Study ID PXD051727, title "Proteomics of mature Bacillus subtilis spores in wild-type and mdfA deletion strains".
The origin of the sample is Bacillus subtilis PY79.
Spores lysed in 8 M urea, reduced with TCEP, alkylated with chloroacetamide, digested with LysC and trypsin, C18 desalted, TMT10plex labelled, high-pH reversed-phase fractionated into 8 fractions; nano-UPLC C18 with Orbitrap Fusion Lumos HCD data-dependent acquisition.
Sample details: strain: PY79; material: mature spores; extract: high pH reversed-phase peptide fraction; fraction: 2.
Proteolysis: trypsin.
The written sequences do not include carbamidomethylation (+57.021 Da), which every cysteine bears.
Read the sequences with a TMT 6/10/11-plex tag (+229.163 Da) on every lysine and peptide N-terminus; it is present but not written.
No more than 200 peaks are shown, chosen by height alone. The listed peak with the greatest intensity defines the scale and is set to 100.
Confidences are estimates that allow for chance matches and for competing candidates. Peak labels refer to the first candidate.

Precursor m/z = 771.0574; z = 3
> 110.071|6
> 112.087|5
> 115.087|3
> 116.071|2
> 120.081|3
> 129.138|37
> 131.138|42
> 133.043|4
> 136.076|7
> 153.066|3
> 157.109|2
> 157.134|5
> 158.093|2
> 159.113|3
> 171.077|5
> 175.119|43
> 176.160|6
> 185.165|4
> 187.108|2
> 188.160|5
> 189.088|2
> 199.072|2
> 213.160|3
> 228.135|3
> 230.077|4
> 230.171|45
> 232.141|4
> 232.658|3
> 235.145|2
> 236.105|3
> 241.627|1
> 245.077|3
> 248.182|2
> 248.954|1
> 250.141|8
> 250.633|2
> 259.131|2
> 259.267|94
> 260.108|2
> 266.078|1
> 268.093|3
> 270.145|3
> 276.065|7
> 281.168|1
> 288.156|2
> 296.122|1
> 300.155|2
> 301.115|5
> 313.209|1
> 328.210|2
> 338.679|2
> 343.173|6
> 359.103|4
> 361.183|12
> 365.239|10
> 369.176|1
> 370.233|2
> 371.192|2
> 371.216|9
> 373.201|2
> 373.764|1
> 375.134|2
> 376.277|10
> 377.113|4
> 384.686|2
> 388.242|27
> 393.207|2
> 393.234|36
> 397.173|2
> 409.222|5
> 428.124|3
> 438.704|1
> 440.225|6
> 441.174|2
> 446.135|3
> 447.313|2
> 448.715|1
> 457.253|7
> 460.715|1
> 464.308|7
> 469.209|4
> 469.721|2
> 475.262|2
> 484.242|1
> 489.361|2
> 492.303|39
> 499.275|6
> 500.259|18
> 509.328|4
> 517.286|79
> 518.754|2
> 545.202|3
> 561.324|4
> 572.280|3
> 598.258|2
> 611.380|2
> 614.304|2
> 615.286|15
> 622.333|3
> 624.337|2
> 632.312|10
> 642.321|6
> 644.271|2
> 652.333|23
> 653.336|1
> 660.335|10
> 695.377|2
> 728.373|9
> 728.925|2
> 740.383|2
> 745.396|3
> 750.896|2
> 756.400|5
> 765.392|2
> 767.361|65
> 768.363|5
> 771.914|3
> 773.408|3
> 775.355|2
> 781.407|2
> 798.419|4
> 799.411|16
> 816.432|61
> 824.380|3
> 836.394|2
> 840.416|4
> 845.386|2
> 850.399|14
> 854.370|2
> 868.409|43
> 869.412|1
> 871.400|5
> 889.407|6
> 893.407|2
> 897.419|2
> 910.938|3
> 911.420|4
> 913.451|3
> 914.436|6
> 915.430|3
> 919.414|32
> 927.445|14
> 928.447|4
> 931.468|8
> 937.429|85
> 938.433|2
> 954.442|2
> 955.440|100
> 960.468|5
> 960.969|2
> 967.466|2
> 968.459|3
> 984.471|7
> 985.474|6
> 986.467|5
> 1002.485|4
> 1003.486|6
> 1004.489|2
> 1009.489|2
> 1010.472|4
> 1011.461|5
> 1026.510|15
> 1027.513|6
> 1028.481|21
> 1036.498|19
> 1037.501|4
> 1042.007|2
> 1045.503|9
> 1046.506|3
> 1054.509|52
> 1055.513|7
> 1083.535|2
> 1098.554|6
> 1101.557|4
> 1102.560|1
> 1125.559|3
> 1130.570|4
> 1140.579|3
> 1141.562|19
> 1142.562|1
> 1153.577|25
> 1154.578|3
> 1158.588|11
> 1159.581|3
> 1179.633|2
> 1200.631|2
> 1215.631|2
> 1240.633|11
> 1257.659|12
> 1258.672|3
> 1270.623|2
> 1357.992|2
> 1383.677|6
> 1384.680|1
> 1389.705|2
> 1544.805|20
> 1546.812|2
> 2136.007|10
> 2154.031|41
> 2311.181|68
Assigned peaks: 175.119 is y1 +R | 388.242 is y3 +GR | 517.286 is y4 +E | 632.312 is y5 +D | 745.396 is y6 +L | 373.201 is y6++ | 816.432 is y7 +A | 931.468 is y8 +D | 1045.503 is y9 +N | 1158.588 is y10 +L | 1257.659 is y11 +V | 1544.805 is y14 +TSV | 393.234 is b1 +Y | 492.303 is b2 +V | 652.333 is b3 +C | 767.361 is b4 +D | 868.409 is b5 +T | 955.440 is b6 +S | 1054.509 is b7 +V | 1153.577 is b8 +V | 157.109 is y1-H2O | 158.093 is y1-NH3 | 313.209 is y2-H2O | 370.233 is y3-H2O | 371.216 is y3-NH3 | 499.275 is y4-H2O | 500.259 is y4-NH3 | 250.141 is y4-H2O++ | 250.633 is y4-NH3++ | 614.304 is y5-H2O | 615.286 is y5-NH3 | 728.373 is y6-NH3 | 798.419 is y7-H2O | 799.411 is y7-NH3 | 913.451 is y8-H2O | 914.436 is y8-NH3 | 1028.481 is y9-NH3 | 1140.579 is y10-H2O | 1141.562 is y10-NH3 | 1240.633 is y11-NH3 | 850.399 is b5-H2O | 937.429 is b6-H2O | 1036.498 is b7-H2O | 365.239 is a1 | 464.308 is a2 | 624.337 is a3 | 840.416 is a5 | 927.445 is a6 | 1026.510 is a7 | 159.113 is internal SV-CO | 171.077 is internal TS-H2O | 185.165 is internal VL-CO | 187.108 is internal SV | 189.088 is internal TS | 213.160 is internal VL | 228.135 is internal LN | 230.077 is internal ND | 245.077 is internal DE | 260.108 is internal VC | 270.145 is internal TSV-H2O | 276.065 is internal CD | 288.156 is internal TSV | 300.155 is internal DAL | 301.115 is internal NDA | 343.173 is internal EGR | 359.103 is internal CDT-H2O | 375.134 is internal VCD | 377.113 is internal CDT | 112.087 is imm R-NH3 | 133.043 is imm C(cam) | 136.076 is imm Y | 230.171 is tag ion | 129.138 is tag reporter | 131.138 is tag reporter | 653.336 is b3 M+1 | 768.363 is b4 M+1 | 869.412 is b5 M+1 | 928.447 is a6 M+1 | 938.433 is b6-H2O M+1 | 1027.513 is a7 M+1 | 1037.501 is b7-H2O M+1 | 1046.506 is y9 M+1 | 1055.513 is b7 M+1 | 1142.562 is y10-NH3 M+1 | 1154.578 is b8 M+1 | 1159.581 is y10 M+1 | 1258.672 is y11 M+1
ID: YVCDTSVVLNDALDEGRR
Confidence: 0.99
PTMs: only the fixed ones | Calculated mass: 2310.1477 Da | Mass error: +1.2 ppm | Bond coverage: 16 of 17 | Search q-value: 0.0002 | Taxon: Bacillus subtilis | Measured neutral mass: 2310.150 Da | Order not shown by the fragments: G16-R17